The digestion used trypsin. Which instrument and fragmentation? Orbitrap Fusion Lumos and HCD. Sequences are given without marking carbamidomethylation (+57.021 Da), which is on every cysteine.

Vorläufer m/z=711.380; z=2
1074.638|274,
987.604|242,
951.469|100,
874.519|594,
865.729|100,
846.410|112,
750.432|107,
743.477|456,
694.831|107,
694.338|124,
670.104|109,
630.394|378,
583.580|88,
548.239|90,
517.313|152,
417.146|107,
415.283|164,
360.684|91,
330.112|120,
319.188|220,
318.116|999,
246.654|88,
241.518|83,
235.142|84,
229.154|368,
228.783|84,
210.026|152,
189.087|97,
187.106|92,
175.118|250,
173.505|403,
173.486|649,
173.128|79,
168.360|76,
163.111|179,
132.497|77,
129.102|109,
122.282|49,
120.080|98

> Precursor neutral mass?
1420.745 Da, obtained as 2 × (m/z − 1.00728).

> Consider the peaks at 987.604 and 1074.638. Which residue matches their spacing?
The observed gap, 87.034, agrees with the residue mass of serine (S), 87.032.

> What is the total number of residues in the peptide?
Residues: 12.

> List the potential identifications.
DTMSLMILQTIR (prob. 99%)

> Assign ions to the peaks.
mz,ion
175.118,y(1)
517.313,y(4)
630.394,y(5)
743.477,y(6)
874.519,y(7)
987.604,y(8)
1074.638,y(9)
548.239,b(5)
330.112,b(3)-H2O
417.146,b(4)-H2O
189.087,a(2)

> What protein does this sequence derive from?
General transcription factor 3C polypeptide 5 (Gtf3c5, Q8R2T8), residues 449 to 460.

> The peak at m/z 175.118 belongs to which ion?
m/z 175.118 corresponds to y(1), i.e. the last residue (R), charge 1+.